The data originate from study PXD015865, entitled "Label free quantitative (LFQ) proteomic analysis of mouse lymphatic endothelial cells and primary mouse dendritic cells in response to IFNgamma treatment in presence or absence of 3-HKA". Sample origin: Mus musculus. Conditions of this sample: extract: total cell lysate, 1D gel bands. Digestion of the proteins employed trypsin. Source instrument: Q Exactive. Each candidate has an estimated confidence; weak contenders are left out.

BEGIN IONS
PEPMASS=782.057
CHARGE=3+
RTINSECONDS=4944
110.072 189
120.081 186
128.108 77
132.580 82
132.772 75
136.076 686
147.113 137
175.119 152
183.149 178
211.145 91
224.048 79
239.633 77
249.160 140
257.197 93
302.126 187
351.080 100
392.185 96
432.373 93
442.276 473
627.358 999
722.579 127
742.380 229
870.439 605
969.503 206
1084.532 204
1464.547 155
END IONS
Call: GANSSSGNPLVYLDVGADGQPLGR (confidence 0.90)
Formula: C99H158N30O36; Monoisotopic mass: 2343.1455 Da; Explained intensity: 67%; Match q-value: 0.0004; Residues the ladder does not order: G1-L13, G16-A17, G19-Q20, P21-G23
Peak annotations: Imm-Y = 136.076; y1+ = 175.119; int PL-CO = 183.149; int PL = 211.145; y4+ = 442.276; y6+ = 627.358; y7+ = 742.380; y9+ = 870.439; y10+ = 969.503; y11+ = 1084.532